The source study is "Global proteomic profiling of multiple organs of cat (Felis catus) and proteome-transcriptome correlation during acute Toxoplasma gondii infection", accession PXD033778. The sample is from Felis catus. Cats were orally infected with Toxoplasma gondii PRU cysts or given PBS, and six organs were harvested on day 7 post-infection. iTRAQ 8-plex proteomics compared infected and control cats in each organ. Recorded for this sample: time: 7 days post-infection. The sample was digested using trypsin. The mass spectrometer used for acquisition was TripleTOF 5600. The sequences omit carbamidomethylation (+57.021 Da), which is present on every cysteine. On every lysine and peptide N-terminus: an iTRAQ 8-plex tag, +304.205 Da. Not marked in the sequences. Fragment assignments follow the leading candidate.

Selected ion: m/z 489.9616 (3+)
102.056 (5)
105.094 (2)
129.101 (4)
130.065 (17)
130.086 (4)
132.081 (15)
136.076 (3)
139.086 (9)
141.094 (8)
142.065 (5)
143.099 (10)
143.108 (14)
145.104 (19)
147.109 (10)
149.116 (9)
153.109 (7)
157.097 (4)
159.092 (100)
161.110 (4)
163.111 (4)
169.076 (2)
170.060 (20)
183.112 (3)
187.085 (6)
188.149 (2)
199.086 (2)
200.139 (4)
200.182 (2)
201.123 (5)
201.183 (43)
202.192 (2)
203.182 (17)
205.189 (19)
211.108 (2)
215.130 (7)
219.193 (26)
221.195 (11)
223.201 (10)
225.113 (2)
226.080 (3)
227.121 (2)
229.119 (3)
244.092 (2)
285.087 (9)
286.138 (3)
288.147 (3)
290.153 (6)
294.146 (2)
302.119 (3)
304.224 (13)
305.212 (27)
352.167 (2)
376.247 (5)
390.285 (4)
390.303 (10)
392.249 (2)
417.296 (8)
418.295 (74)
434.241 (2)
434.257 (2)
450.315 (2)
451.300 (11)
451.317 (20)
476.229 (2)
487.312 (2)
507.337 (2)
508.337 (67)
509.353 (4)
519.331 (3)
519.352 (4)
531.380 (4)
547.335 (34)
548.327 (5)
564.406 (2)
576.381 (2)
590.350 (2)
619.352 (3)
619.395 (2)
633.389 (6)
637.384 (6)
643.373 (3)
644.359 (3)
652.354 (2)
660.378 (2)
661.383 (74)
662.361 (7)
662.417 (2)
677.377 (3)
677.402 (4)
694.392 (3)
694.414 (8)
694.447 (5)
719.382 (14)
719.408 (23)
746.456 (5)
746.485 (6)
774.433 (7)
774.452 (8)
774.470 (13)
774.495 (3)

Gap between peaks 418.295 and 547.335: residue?
Peak-to-peak difference 129.040; matches glutamate (E), residue mass 129.043.

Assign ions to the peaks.
159.092 is immonium W | 661.383 is b3 | 418.295 is b1 | 508.337 is y2 | 547.335 is b2 | 305.212 is tag ion | 451.317 is y1 | 774.470 is b4 | 390.303 is a1 | 694.414 is y3 | 633.389 is a3 | 102.056 is immonium E | 677.402 is y3-NH3 | 519.352 is a2 | 226.080 is int EN-H2O | 644.359 is b3-NH3 | 643.373 is b3-H2O | 244.092 is int EN

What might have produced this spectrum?
LENLWGK
Probability correct: 0.99

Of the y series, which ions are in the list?
y1, y2 and y3.